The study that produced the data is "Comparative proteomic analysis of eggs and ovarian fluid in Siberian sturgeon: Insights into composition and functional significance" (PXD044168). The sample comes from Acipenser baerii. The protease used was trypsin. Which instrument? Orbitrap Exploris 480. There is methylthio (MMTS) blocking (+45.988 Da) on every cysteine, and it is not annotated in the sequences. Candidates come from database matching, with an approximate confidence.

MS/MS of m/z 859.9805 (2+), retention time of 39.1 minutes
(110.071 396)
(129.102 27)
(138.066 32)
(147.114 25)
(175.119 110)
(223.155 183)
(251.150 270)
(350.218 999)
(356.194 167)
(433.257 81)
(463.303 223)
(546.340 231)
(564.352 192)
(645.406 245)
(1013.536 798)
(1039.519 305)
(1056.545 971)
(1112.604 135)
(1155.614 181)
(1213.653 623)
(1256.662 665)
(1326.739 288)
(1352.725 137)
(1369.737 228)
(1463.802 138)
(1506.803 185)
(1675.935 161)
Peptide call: LVHITVPEQELK(carb)NR [long shot]
Labelled peaks: 175.12 = y1 | 1056.55 = y8 | 1155.61 = y9 | 1256.66 = y10 | 1369.74 = y11 | 1506.80 = y12 | 350.22 = b3 | 463.30 = b4 | 564.35 = b5 | 1039.52 = y8-NH3 | 1352.73 = y11-NH3 | 546.34 = b5-H2O | 645.41 = b6-H2O | 223.16 = HI-CO internal | 251.15 = HI internal | 110.07 = Imm-H